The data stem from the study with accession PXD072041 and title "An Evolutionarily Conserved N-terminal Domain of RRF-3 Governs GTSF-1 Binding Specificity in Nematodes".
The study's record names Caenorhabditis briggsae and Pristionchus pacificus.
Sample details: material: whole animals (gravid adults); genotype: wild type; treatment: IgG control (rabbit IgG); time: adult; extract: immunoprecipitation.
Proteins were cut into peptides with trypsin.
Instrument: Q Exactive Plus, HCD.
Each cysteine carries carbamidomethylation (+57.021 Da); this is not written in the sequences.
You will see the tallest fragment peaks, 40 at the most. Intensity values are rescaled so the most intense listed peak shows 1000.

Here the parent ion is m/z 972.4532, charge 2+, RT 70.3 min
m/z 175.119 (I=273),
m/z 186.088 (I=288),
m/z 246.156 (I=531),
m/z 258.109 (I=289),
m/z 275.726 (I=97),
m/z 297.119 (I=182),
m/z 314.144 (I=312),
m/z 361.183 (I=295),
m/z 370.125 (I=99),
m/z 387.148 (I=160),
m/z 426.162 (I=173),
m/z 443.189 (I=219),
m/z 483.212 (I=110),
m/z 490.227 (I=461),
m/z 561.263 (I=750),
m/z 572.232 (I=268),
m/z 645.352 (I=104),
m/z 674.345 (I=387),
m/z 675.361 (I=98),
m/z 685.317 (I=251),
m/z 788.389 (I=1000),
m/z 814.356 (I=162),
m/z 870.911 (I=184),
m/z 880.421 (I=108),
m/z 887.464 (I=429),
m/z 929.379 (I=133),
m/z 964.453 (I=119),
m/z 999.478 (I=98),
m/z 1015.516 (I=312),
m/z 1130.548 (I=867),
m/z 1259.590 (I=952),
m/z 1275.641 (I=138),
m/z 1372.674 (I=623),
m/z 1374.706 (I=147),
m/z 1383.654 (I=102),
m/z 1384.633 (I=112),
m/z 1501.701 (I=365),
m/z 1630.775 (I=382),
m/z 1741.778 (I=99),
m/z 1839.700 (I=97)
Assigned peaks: 175.119 y1, 246.156 y2, 361.183 y3, 490.227 y4, 561.263 y5, 674.345 y6, 788.389 y7, 887.464 y8, 1015.516 y9, 1130.548 y10, 1259.590 y11, 1372.674 y12, 1501.701 y13, 1630.775 y14, 186.088 b2, 314.144 b3, 443.189 b4, 572.232 b5, 685.317 b6, 814.356 b7, 929.379 b8, 1383.654 b12, 1741.778 y15-NH3, 870.911 y15-H2O(2+), 297.119 b3-NH3, 426.162 b4-NH3, 258.109 int(QE), 387.148 int(QEE)
Ranking:
1) GQQEELEDQVNLAEDAR - 0.99
Calculated monoisotopic mass: 1942.8868 Da
Precursor mass error: +2.6 ppm
Explained intensity: 89%
Cleavages seen: 15 of 16
Source protein: Nmy-1 (WBGene00095254, A0A2A6CU27)
Location: 1511-1527
Organism: Pristionchus pacificus
Order taken from the database: G1-Q2